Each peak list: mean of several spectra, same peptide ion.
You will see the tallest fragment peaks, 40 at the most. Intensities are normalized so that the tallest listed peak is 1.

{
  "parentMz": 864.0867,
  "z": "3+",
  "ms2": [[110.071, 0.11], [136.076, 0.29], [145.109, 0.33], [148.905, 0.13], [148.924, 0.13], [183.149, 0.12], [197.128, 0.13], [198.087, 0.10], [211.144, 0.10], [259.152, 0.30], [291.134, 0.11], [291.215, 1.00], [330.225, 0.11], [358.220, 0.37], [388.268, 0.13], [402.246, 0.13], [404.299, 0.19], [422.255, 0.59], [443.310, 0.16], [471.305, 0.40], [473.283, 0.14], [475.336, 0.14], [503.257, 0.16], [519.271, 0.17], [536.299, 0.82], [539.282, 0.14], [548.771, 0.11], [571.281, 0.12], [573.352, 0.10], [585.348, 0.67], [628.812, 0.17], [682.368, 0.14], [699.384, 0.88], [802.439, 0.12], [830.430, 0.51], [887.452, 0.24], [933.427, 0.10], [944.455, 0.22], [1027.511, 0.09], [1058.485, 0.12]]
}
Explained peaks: 291.22 [y1], 422.26 [y2], 536.30 [y3], 1058.49 [y7], 259.15 [b1], 358.22 [b2], 471.31 [b3], 585.35 [b4], 699.38 [b5], 830.43 [b6], 887.45 [b7], 519.27 [y3-NH3], 682.37 [b5-NH3], 1027.51 [b9-H2O], 330.23 [a2], 443.31 [a3], 802.44 [a6], 183.15 [internal PL-CO], 211.14 [internal PL], 136.08 [Imm-Y], 145.11 [cleaved tag]
Candidate sequences: {"(itraq4)-NVLNNMGGTNPLYNNMYNMK(itraq4)": 0.99}
Mods: an iTRAQ 4-plex tag on the N-terminus and an iTRAQ 4-plex tag on K20 | Formula: C105[13C]6H176N30[15N]2O33S3 | Theoretical neutral mass: 2589.2382 Da | Explained intensity: 75% | Residues the ladder does not order: G8-Y13, N14-Y17

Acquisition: The sample originates from Plasmodium falciparum. Method used for fragmentation: HCD.